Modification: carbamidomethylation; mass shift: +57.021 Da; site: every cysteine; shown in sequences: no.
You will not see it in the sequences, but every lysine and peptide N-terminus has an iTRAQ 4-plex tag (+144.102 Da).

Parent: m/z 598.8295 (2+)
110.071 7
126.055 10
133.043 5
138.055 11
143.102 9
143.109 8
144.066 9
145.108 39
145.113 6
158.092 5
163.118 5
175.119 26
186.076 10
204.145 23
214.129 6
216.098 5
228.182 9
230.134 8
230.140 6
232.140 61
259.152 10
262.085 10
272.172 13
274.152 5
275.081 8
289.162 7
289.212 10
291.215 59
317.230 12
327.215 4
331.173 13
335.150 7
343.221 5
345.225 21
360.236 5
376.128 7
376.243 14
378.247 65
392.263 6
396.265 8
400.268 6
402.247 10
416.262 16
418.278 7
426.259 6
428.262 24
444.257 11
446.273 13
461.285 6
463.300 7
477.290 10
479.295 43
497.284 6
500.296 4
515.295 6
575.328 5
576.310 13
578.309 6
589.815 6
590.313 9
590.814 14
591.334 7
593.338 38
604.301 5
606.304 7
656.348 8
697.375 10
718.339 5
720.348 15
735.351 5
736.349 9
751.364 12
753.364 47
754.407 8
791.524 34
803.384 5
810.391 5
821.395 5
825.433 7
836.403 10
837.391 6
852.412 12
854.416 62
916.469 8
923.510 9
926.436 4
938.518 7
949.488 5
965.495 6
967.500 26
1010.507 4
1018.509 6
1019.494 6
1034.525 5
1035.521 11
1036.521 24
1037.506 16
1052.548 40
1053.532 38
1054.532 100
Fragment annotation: 175.119 is y1; 697.375 is y6; 825.433 is y7; 938.518 is y8; 259.152 is b1; 500.296 is b3; 158.092 is y1-NH3; 110.071 is imm H; 145.108 is whole tag
Assignment: NLQAQVSHR
ID confidence: weak, 50%
Alternatives: EGIPPQQQR, very weak, 5%; anything else, weak, 45%

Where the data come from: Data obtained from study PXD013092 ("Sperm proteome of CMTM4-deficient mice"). The sample was obtained from Mus musculus. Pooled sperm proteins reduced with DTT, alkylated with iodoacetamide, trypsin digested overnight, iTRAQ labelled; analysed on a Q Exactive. Experimental condition: material: sperm; itraq mix: Cmtm4 knockout and wild type. Digested with trypsin. Mass spectrometer used: Q Exactive.